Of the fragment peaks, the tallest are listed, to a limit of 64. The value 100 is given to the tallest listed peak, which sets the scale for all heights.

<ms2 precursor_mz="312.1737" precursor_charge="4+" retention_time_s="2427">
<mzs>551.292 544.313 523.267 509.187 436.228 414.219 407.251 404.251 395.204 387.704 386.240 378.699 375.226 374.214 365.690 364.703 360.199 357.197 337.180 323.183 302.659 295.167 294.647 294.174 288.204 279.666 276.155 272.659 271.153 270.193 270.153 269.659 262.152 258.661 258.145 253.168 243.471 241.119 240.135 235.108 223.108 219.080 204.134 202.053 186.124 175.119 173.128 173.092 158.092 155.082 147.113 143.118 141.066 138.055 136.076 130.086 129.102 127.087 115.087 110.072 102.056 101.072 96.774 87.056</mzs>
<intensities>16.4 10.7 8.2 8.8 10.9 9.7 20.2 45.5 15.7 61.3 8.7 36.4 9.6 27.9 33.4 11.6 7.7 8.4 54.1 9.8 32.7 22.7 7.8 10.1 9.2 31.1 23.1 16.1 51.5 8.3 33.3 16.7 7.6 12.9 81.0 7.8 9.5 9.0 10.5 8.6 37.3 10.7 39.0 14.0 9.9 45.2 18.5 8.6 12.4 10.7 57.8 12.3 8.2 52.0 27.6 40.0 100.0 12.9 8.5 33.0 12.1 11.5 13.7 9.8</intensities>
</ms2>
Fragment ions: y1 = 147.113, y2 = 276.155, y3 = 375.226, b2 = 270.193, b3 = 407.251, b4 = 544.313, b4++ = 272.659, b5++ = 337.180, b6++ = 387.704, b7++ = 436.228, y1-H2O = 129.102, y1-NH3 = 130.086, y2-H2O = 258.145, b2-NH3 = 253.168, b2-NH3++ = 127.087, b6-H2O++ = 378.699, Imm-E = 102.056, Imm-H = 110.072
Possible sequences:
1. IRHHETPVEK [confident, 99%]
Mods: none
Elemental formula: C54H88N18O16
Precursor error: +2.5 ppm
Cleavages seen: 8 of 9
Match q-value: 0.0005
Order not shown by the fragments: I1-R2

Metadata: The protease here was trypsin. The instrument was Q Exactive, and the fragmentation method was HCD.